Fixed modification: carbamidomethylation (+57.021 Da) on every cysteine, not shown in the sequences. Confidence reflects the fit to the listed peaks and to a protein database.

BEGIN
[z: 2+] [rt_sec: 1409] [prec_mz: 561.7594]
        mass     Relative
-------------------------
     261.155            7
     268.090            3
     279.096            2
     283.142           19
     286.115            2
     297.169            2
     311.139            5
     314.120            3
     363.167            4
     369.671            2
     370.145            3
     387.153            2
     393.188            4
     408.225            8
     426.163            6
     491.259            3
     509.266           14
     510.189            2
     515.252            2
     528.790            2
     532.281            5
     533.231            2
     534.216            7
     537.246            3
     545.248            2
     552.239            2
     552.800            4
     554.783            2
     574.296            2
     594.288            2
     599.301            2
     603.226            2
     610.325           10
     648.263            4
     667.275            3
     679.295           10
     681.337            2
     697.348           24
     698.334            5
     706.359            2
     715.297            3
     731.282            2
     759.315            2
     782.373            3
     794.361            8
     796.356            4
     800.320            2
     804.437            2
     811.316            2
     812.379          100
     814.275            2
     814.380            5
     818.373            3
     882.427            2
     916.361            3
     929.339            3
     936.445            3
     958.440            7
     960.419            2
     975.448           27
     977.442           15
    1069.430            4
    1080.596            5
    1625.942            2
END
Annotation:
- 261.16: y2 +NK
- 408.23: y3 +F
- 509.27: y4 +T
- 610.33: y5 +T
- 697.35: y6 +S
- 812.38: y7 +D
- 975.45: y8 +Y
- 311.14: b2 +FY
- 426.16: b3 +D
- 715.30: b6 +STT
- 491.26: y4-H2O
- 794.36: y7-H2O
- 283.14: a2
- 279.10: int. YD
- 363.17: int. TFN
First choice: FYDSTTFNK
Reliability: confident
PTMs: none
Chemical formula: C52H71N11O17
Monoisotopic mass: 1121.5029 Da
Bonds covered: 7 of 8
Protein match: DUF5009 domain-containing protein (Fjoh_4975, A5F9Z5)
Residues: 70-78
Measured neutral mass: 1121.504 Da

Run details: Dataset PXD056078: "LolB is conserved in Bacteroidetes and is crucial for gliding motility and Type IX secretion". Species sampled: Flavobacterium johnsoniae. Membranes pelleted by ultracentrifugation, inner membrane solubilized with N-lauroylsarcosine; FASP trypsin digestion; nanoElute2 60 min gradient, C18 25 cm column; timsTOF Pro PASEF; PEAKS label-free quantification. Proteins were proteolysed with trypsin. Acquisition was done on timsTOF Pro.